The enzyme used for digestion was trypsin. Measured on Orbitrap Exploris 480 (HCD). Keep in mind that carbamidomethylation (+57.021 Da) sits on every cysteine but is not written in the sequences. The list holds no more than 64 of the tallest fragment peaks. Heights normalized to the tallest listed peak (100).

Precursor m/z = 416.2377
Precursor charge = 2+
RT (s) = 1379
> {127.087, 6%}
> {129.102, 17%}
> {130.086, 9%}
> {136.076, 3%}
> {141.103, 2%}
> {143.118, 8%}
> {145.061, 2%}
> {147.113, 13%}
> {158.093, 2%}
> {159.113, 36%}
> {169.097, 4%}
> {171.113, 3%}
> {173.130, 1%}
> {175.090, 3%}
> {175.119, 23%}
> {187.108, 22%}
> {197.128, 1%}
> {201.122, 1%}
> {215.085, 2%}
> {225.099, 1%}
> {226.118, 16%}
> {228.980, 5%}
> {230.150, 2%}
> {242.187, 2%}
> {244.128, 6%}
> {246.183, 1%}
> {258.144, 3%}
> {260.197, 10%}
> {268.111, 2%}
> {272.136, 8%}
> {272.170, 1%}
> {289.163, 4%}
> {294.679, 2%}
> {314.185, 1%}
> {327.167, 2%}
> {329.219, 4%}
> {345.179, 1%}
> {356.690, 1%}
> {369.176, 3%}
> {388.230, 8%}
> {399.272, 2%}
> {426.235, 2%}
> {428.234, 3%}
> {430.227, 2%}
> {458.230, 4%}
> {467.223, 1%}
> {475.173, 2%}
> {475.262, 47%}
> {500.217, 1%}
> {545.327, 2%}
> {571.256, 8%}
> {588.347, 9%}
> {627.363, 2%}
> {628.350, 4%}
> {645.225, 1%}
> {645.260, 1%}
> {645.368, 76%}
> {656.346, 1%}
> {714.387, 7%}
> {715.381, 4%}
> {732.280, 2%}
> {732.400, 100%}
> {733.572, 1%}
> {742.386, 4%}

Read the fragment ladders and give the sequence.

With m/z 416.2377 and charge 2+, the precursor has a neutral mass of 830.461 Da.

y fragments, read from the C-terminus, starting with one water and one proton (19.018):
y1 175.119: +156.101 = R
y2 289.163: +114.044 = N
y3 388.230: +99.067 = V
y4 475.262: +87.032 = S
y5 588.347: +113.085 = L/I
y6 645.368: +57.021 = G
y7 732.400: +87.032 = S
From the last y ion to the whole peptide (MH+): 99.07 = V

From a start of one proton (1.007), the b ions read from the N-terminal end:
b2 187.108: +186.101 = a mass that would fit S + V
b3 244.128: +57.020 = G

The match is the peptide VSGLSVNR. Its calculated mass is 830.461 Da. The steps do not tell L from I, so the letters chosen there are not shown by the ladders.

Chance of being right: 0.99
Fragment matches:
| m/z | ion |
|---|---|
| 732.400 | y7 |
| 645.368 | y6 |
| 475.262 | y4 |
| 159.113 | a2 |
| 175.119 | y1 |
| 187.108 | b2 |
| 226.118 | b3-H2O |
| 588.347 | y5 |
| 388.230 | y3 |
| 143.118 | int(GL-CO) |
| 272.136 | y2-NH3 |
| 714.387 | y7-H2O |
| 244.128 | b3 |
| 289.163 | y2 |
| 715.381 | y7-NH3 |
| 169.097 | b2-H2O |
| 258.144 | int(SGL) |
| 171.113 | int(GL) |
| 158.093 | y1-NH3 |
| 145.061 | int(SG) |
| 426.235 | b5-H2O |
| 294.679 | y5++ |
| 627.363 | y6-H2O |
| 314.185 | y6-H2O++ |
| 345.179 | int(SGLS) |
| 173.130 | int(LS-CO) |
| 201.122 | int(LS) |